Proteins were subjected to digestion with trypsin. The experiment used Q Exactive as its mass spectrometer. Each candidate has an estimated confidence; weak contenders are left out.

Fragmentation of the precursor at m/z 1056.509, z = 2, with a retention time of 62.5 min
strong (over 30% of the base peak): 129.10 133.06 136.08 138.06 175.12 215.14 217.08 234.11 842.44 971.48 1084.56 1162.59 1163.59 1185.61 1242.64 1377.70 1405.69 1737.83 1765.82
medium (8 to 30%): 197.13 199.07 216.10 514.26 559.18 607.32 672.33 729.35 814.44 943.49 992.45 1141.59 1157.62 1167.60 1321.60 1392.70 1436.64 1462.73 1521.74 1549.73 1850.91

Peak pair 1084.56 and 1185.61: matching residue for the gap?
Subtraction gives 101.05, which matches the residue mass of threonine (T) (101.05).

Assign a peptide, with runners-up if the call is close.
VREEGTGLELTGYGSSEITN
Posterior probability: 99%
Close rivals: n/a

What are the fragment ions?
y1 (133.06), immonium Y (136.08), int. LT-H2O (197.13), int. LT (215.14), y2-H2O (216.10), y2-NH3 (217.08), y2 (234.11), b4 (514.26), b6 (672.33), b7 (729.35), a8 (814.44), b8 (842.44), a9 (943.49), b9 (971.48), b10 (1084.56), a11 (1157.62), b11-H2O (1167.60), b11 (1185.61), b12 (1242.64), a13 (1377.70), b13 (1405.69), b14 (1462.73), a17 (1737.83), b17 (1765.82)

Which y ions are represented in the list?
y1 and y2.